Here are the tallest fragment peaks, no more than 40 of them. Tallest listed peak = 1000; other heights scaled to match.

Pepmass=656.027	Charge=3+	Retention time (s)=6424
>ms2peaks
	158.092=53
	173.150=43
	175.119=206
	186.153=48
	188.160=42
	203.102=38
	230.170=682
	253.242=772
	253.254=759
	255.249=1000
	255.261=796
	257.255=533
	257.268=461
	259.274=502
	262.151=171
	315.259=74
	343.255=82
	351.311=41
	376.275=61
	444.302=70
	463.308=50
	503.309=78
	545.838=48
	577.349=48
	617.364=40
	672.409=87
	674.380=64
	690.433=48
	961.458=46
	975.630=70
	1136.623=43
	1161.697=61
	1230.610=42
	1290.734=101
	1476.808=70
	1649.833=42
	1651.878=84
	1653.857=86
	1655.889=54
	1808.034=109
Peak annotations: 175.119 y1 | 262.151 y2 | 961.458 y9 | 503.309 b5²⁺ | 617.364 b7²⁺ | 158.092 y1-NH3 | 230.170 tag ion
Putative peptide: (tmt)-K(tmt)GFVDVELGEGDSR
Match confidence: 0.90
Mods: a TMT 6/10/11-plex tag on the N-terminus and a TMT 6/10/11-plex tag on K1
Matched intensity: 17%
Bond coverage: 4 of 13
Protein match: DEP domain-containing protein (MGAL_10B027864, A0A8B6HRJ3)
Location: 464-477
Precursor neutral mass: 1965.059 Da
Order not shown by the fragments: K1-D5, V6-E7, L8-D12

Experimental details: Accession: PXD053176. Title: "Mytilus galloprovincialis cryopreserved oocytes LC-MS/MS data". The sample derives from Mytilus galloprovincialis. Experimental condition: material: oocytes; multiplexed conditions: seawater control, DMSO 1.5 M, ethylene glycol 1.5 M, each cryoprotectant with flash freezing or monitored slow freezing; fraction: 4. Proteins were digested with trypsin. The peptides were measured on LTQ Orbitrap Elite.